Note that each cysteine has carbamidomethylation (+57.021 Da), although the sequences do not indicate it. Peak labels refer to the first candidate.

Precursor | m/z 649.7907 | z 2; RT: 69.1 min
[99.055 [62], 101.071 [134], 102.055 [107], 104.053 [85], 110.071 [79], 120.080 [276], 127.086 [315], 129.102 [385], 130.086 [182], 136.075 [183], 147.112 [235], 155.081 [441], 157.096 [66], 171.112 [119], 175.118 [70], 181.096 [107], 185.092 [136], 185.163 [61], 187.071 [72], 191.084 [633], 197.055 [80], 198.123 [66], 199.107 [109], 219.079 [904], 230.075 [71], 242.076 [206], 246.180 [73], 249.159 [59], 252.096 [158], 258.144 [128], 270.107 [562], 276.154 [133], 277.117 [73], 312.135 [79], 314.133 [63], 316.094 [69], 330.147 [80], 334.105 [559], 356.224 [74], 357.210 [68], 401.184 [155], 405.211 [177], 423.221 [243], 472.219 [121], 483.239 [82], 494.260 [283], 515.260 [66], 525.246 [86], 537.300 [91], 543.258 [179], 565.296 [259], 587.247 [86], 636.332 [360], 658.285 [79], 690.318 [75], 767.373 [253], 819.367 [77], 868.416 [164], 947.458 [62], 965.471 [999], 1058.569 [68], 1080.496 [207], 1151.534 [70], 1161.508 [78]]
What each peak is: y1 +K at 147.112 | y2 +E at 276.154 | y3 +F at 423.221 | y4 +A at 494.260 | y5 +A at 565.296 | y6 +A at 636.332 | y7 +M at 767.373 | y8 +T at 868.416 | y9 +P at 965.471 | y9 2+ at 483.239 | y10 +D at 1080.496 | y11 +A at 1151.534 | b2 +M(ox)A at 219.079 | b3 +D at 334.105 | y1-H2O at 129.102 | y1-NH3 at 130.086 | y2-H2O at 258.144 | y3-H2O at 405.211 | y9-H2O at 947.458 | b2-CH4SO at 155.081 | b3-CH4SO at 270.107 | b3-H2O at 316.094 | a2 at 191.084 | int(PT-CO) at 171.112 | int(PT-H2O) at 181.096 | int(AD) at 187.071 | int(PT) at 199.107 | int(FE) at 277.117 | int(PTM-H2O) at 312.135 | int(DPT) at 314.133 | int(PTM) at 330.147 | int(PTMA) at 401.184 | int(PTMAA) at 472.219 | int(PTMAAA) at 543.258 | imm(E) at 102.055 | imm(M) at 104.053 | imm(F) at 120.080
Proposed sequence: M(ox)ADPTMAAAFEK, 0.99
Modified residues: oxidation on M1
Error: -1.1 ppm
Matched intensity: 77%
Bonds covered: 11 of 11
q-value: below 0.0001
Protein match: ATPeF0D (MEDL_6716, A0A8S3Q7P2)
Position in protein: 61-72
Precursor neutral mass: 1297.567 Da
Residues whose order the peaks leave open: none

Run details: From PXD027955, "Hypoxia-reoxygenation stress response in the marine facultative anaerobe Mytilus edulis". Origin (species): Mytilus edulis. Sample details: material: digestive gland mitochondria; extract: phosphoprotein enrichment; treatment: hypoxia-reoxygenation (10 min anoxia, 15 min reoxygenation). The proteins underwent trypsin digestion. The measurements were made on Q Exactive.